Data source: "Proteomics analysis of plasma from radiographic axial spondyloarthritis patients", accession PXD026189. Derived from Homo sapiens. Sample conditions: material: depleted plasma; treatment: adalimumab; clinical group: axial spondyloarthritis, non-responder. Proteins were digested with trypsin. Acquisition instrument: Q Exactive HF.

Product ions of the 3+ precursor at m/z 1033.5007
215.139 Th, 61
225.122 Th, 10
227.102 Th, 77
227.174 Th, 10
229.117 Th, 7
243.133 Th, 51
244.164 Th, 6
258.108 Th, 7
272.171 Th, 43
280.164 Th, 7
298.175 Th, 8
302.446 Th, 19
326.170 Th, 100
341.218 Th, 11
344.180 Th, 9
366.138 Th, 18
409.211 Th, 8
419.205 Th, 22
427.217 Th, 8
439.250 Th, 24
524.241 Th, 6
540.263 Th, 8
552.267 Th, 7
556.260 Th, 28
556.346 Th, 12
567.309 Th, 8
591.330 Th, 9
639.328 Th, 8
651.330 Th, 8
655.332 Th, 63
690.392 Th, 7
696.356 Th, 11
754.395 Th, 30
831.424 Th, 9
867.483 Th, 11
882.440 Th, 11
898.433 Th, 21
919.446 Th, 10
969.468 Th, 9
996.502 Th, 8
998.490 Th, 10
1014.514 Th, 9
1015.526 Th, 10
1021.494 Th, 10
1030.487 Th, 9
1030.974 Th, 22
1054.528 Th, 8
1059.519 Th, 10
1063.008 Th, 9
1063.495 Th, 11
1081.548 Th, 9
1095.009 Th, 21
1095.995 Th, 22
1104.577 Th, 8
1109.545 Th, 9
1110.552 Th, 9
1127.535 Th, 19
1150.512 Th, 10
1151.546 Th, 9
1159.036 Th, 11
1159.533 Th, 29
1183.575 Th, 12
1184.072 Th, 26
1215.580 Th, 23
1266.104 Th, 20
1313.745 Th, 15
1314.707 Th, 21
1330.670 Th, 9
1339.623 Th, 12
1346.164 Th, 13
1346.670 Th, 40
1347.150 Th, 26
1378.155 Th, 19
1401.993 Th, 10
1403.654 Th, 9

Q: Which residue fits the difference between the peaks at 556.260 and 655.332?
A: With a residue mass of 99.068, valine (V) matches the gap of 99.072.

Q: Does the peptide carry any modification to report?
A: Yes: oxidation on M18 and oxidation on M23.

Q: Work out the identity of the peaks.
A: y2 +PR = 272.171, y3 +M[+15.9949] = 419.205, y4 +H = 556.260, y5 +V = 655.332, y6 +V = 754.395, y7 +L = 867.483, y8 +M[+15.9949] = 1014.514, y11 +EEM = 1403.654, y16 2+ = 1030.487, y17 2+ +E = 1095.009, y18 2+ +Q = 1159.036, y19 2+ +L = 1215.580, y22 2+ +PEV = 1378.155, b2 +EL = 243.133, b3 +T = 344.180, y5-CH4SO = 591.330, y16-CH4SO 2+ = 998.490, y16-H2O 2+ = 1021.494, y17-CH4SO 2+ = 1063.008, y18-NH3 2+ = 1150.512, y19-CH4SO 2+ = 1183.575, y22-CH4SO 2+ = 1346.164, b2-H2O = 225.122, b3-H2O = 326.170, b5-H2O = 552.267, b6-H2O = 651.330, a2 = 215.139, internal PE = 227.102, internal EV = 229.117, internal QE = 258.108, internal VLQ = 341.218, internal TPEV = 427.217, internal PEVL = 439.250, internal PEVLQ = 567.309, internal PEVLQE = 696.356, y8 13C = 1015.526, y18 2+ 13C = 1159.533, y19-CH4SO 2+ 13C = 1184.072

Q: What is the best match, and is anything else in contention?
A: ELTPEVLQEWLDELEEMM[+15.9949]LVVHM[+15.9949]PR - good; ELTPEVLQEWLDELEEM[+15.9949]MLVVHM[+15.9949]PR - speculative

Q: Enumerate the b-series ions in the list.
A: b2 and b3.

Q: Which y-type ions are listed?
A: y2, y3, y4, y5, y6, y7, y8, y11, y16, y17, y18, y19 and y22.